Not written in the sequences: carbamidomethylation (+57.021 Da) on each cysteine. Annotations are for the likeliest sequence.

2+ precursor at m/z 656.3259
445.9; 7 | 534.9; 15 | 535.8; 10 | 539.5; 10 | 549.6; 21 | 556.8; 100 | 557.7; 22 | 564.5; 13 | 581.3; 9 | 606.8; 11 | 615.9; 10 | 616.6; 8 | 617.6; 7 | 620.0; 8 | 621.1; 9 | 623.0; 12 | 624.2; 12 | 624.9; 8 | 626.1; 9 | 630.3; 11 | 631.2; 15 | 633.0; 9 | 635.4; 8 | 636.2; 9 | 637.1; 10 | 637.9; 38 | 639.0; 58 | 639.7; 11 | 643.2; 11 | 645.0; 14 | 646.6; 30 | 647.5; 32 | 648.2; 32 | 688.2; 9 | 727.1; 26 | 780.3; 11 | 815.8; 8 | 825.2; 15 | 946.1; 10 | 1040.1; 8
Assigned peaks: 631.2 y5, 688.2 y6 +G, 825.2 y7 +H, 534.9 y9++ +NE, 647.5 prec-H2O++, 648.2 prec-NH3++
Best hit: NENEHGFVIPR
Assignment confidence: fairly confident
Formula: C57H86N18O18 | Precursor neutral mass: 1310.637 Da | Stretches of unproven order: N1-E2, N3-E4, F7-R11

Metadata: The proteins underwent trypsin digestion. The peptide ions were fragmented by CID. Fragments were measured at unit resolution, so match them within 0.5 m/z.